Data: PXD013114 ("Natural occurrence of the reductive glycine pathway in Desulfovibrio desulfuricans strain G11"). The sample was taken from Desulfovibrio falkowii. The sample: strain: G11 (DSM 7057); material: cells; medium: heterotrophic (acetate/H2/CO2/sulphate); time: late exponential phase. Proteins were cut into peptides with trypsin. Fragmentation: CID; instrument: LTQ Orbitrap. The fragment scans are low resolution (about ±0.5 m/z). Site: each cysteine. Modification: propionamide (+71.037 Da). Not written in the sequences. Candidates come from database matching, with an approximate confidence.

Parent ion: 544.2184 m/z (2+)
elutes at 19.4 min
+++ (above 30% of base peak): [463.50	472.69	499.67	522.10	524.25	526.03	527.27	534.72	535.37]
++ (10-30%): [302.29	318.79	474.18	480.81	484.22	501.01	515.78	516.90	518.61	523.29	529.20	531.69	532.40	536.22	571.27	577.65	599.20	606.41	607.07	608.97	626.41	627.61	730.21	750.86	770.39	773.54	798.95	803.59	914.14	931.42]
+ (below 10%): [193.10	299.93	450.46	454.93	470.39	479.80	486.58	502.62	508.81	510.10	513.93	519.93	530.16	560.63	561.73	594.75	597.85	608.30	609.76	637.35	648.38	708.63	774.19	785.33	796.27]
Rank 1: [Acetyl]-TCGSYCGGR
Reliability: fairly confident
Modified residues: acetylation on the N-terminus
Chemical formula: C42H66N14O16S2
Matched intensity: 22%
Precursor neutral mass: 1086.422 Da
Order not fixed by the main ion series: G3-S4, C6-R9
Matched peaks: 463.50 -> y4+; 626.41 -> y5+; 770.39 -> y7+; 472.69 -> y8++; 299.93 -> b2-H2O+; 535.37 -> p-H2O++